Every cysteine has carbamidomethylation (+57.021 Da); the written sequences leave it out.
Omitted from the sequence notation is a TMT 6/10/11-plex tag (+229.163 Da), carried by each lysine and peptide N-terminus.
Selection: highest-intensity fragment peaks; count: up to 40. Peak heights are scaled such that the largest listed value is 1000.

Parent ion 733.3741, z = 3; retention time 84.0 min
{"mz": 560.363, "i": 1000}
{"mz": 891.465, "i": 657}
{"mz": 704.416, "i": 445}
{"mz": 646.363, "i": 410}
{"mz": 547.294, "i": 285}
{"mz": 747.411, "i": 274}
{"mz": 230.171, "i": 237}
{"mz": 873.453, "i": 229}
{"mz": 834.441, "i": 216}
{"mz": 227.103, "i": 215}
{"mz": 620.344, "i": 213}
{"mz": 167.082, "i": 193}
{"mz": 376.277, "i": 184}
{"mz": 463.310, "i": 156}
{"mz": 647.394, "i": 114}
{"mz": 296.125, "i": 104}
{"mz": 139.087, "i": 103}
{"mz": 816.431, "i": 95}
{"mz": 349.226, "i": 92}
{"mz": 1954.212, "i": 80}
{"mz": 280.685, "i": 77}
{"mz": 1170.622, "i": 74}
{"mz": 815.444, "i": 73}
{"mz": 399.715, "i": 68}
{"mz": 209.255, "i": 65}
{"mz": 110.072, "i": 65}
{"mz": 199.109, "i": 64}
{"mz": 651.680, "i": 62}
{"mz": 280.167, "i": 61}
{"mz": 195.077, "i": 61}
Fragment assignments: 199.109 int PE-CO, 227.103 int PE, 230.171 cleaved tag, 280.685 y3^2+, 376.277 y1, 463.310 y2, 547.294 b3, 560.363 y3, 646.363 b4, 647.394 y4, 704.416 y5, 747.411 b5, 815.444 y6-H2O, 816.431 b6-H2O, 834.441 b6, 873.453 b7-H2O, 891.465 b7, 1170.622 b10-H3PO4
Best hit: TESVTSGPLS(+79.97)PEGSPSK
Estimated probability: 99%
Mods: phosphorylation on S10; Chemical formula: C85[13C]8H155N20[15N]2O36P; Monoisotopic mass: 2197.0921 Da; Error: +3.8 ppm; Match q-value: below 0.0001; Order not shown by the fragments: T1-S3, P8-E12

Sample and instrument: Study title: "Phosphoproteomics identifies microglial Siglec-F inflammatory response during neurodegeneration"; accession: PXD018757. The biological source of the sample is Mus musculus. Conditions of this sample: method: TMT labelled, phosphopeptide enrichment, LC-MS/MS. Digestion of the proteins employed trypsin. Fragmented using HCD.